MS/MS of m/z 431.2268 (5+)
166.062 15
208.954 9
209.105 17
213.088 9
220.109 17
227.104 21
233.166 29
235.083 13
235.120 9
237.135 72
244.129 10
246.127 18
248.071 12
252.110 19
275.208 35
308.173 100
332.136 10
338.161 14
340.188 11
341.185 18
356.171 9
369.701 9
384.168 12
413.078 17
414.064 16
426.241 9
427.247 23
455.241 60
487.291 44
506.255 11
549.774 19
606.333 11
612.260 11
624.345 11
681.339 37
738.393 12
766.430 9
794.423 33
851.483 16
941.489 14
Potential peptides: {"VHAFPELFLSC(+57.02)LNHPDKK": "99%"}
Molecular formula: C99H150N26O26S
Error: +1.9 ppm
Intensity explained: 78%
Peak identities: 275.208 = y2; 487.291 = y4; 624.345 = y5; 738.393 = y6; 369.701 = y6++; 851.483 = y7; 426.241 = y7++; 506.255 = y8++; 549.774 = y9++; 237.135 = b2; 308.173 = b3; 455.241 = b4; 681.339 = b6; 794.423 = b7; 941.489 = b8; 606.333 = y5-H2O; 427.247 = a4; 766.430 = a7; 209.105 = internal HA; 213.088 = internal PD; 227.104 = internal PE; 235.120 = internal HP; 244.129 = internal DK; 248.071 = internal SC(+57.02); 252.110 = internal NH; 340.188 = internal PEL; 341.185 = internal PDK; 356.171 = internal HAF

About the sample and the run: The sample was sourced from Homo sapiens. The experiment used HCD for fragmentation.